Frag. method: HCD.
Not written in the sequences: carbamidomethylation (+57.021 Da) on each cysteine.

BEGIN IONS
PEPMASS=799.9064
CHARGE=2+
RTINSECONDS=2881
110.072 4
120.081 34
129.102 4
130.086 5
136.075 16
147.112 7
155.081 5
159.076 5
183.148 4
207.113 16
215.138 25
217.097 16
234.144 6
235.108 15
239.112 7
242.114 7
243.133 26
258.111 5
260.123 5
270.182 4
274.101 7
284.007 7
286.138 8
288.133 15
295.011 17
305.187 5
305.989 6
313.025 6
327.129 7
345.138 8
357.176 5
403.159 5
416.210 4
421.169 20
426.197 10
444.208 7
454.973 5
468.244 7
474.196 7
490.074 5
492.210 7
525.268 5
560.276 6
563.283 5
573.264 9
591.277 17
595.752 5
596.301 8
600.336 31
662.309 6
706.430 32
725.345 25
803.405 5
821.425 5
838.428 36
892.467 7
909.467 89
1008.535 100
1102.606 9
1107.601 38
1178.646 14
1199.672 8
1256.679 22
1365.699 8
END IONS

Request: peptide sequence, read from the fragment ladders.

The precursor at m/z 799.9064, charge 2+, has a neutral mass of 1597.798 Da.

The y-ion series, read from the C-terminus, with a start of 19.018 (water plus a proton):
y1 147.112: +128.094 = K
y2 234.144: +87.032 = S
y4 468.244: +234.100 = a gap (could be A + Y, or F + S, or H + P, in either order)
y5 596.301: +128.057 = Q
y6 725.345: +129.044 = E
y7 838.428: +113.083 = L/I
y8 909.467: +71.039 = A
y9 1008.535: +99.068 = V
y10 1107.601: +99.066 = V
y11 1178.646: +71.045 = A
MH+ minus the last y ion: 420.16 = unidentified residues

b series, reading in from the N-terminus, initial value a proton (1.007):
b2 235.108: +234.101 = a gap (could be A + Y, or F + S, or H + P, in either order)
b ion 421.169: +186.061 = a gap (could be W, or A + D, or E + G, in either order)
b ion 492.210: +71.041 = A
b ion 591.277: +99.067 = V

Putting the steps together: <gap 234.101><gap 186.061>AVVALEQ<gap 234.100>SK. This is not a full sequence. L = Leu or Ile.

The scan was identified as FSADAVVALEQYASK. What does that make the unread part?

Gap 234.101 -> FS (234.100)
Gap 186.061 -> AD (186.064)
Gap 234.100 -> YA (234.100)
Its calculated mass is 1597.799 Da, and the precursor gives 1597.798.

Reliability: secure
Matched peaks:
  147.112 y1
  234.144 y2
  468.244 y4
  596.301 y5
  725.345 y6
  838.428 y7
  909.467 y8
  1008.535 y9
  1107.601 y10
  1178.646 y11
  235.108 b2
  421.169 b4
  492.210 b5
  591.277 b6
  129.102 y1-H2O
  130.086 y1-NH3
  217.097 b2-H2O
  288.133 b3-H2O
  403.159 b4-H2O
  474.196 b5-H2O
  573.264 b6-H2O
  207.113 a2
  563.283 a6
  159.076 int(SA)
  215.138 int(LE-CO)
  243.133 int(LE)
  270.182 int(AVV)
  274.101 int(SAD)
  286.138 int(DAV)
  345.138 int(SADA)
  357.176 int(ADAV)
  120.081 Imm-F
  136.075 Imm-Y